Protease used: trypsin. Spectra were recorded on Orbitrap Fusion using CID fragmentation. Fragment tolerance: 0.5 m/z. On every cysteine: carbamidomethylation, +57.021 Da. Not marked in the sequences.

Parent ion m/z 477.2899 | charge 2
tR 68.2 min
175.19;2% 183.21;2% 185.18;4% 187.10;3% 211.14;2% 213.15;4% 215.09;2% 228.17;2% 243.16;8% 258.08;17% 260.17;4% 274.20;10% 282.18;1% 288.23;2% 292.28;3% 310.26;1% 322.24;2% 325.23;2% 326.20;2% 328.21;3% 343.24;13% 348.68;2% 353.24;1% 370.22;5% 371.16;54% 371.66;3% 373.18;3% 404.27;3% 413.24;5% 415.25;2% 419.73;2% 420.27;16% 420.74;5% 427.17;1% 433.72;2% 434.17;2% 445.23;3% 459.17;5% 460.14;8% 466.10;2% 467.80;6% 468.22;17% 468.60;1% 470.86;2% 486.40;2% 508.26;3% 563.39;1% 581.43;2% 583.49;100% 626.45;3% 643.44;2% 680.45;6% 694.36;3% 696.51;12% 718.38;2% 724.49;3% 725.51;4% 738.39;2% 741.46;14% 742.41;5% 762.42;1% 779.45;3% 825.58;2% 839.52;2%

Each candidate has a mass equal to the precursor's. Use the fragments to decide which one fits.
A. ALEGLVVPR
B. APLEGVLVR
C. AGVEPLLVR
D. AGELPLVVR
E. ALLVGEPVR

AGELPLVVR, labeled D.

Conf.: 99%
Peak assignments: 175.19 is y1, 258.08 is b3, 274.20 is y2, 292.28 is y5^2+, 343.24 is a4, 371.16 is b4, 373.18 is y3, 413.24 is y7^2+, 468.22 is b5, 581.43 is b6, 583.49 is y5, 680.45 is b7, 696.51 is y6, 779.45 is b8, 825.58 is y7